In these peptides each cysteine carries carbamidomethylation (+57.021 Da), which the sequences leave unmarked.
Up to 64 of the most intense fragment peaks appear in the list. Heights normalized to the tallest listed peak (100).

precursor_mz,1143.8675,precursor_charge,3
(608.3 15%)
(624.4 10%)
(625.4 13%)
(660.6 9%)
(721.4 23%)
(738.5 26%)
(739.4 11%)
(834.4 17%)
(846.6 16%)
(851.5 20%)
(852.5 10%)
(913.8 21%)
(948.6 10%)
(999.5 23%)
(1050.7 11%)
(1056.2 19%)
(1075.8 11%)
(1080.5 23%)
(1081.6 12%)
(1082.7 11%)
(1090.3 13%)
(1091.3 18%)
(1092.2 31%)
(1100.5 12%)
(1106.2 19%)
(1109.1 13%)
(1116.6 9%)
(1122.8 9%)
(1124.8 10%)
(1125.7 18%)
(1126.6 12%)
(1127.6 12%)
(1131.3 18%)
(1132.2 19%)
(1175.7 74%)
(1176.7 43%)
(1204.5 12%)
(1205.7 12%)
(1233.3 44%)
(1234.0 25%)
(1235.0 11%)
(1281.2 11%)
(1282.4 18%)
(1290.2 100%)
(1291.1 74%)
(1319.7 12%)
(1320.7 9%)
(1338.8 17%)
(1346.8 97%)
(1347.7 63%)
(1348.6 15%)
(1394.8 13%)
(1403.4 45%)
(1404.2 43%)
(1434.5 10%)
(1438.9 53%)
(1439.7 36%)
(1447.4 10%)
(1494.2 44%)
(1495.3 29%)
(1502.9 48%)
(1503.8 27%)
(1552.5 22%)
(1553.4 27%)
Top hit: NPDVQALLNDAPALGDYLDDDSREHFAGLCK, 98%
Formula: C147H225N41O52S | Calculated mass: 3428.5943 Da | Error: -4.0 ppm | Intensity explained: 51% | Cleavages seen: 12 of 30 | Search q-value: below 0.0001 | Neutral mass: 3428.581 Da
Peak identities:
(608.3 15%) b6-NH3+
(624.4 10%) n/a
(625.4 13%) b6+
(660.6 9%) n/a
(721.4 23%) b7-NH3+
(738.5 26%) b7+
(739.4 11%) b7+ iso1
(834.4 17%) b8-NH3+
(846.6 16%) n/a
(851.5 20%) b8+
(852.5 10%) b8+ iso1
(913.8 21%) y15++
(948.6 10%) b9-NH3+
(999.5 23%) y17++
(1050.7 11%) n/a
(1056.2 19%) y18++ or b20++
(1075.8 11%) n/a
(1080.5 23%) b10+
(1081.6 12%) b10+ iso1
(1082.7 11%) n/a
(1090.3 13%) n/a
(1091.3 18%) n/a
(1092.2 31%) n/a
(1100.5 12%) n/a
(1106.2 19%) y30+++
(1109.1 13%) n/a
(1116.6 9%) n/a
(1122.8 9%) n/a
(1124.8 10%) n/a
(1125.7 18%) n/a
(1126.6 12%) n/a
(1127.6 12%) n/a
(1131.3 18%) n/a
(1132.2 19%) n/a
(1175.7 74%) y21++
(1176.7 43%) n/a
(1204.5 12%) y10+
(1205.7 12%) n/a
(1233.3 44%) y22++
(1234.0 25%) n/a
(1235.0 11%) n/a
(1281.2 11%) n/a
(1282.4 18%) n/a
(1290.2 100%) y23++
(1291.1 74%) n/a
(1319.7 12%) y11+ or b13+
(1320.7 9%) n/a
(1338.8 17%) n/a
(1346.8 97%) y24++
(1347.7 63%) n/a
(1348.6 15%) n/a
(1394.8 13%) n/a
(1403.4 45%) y25++
(1404.2 43%) n/a
(1434.5 10%) n/a
(1438.9 53%) y26++
(1439.7 36%) n/a
(1447.4 10%) n/a
(1494.2 44%) n/a
(1495.3 29%) n/a
(1502.9 48%) y27++
(1503.8 27%) n/a
(1552.5 22%) y28++
(1553.4 27%) b29-H2O++

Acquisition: The digesting enzyme was trypsin. Mass spectrometer: LTQ Orbitrap Velos. Fragment m/z values are accurate only to about 0.5.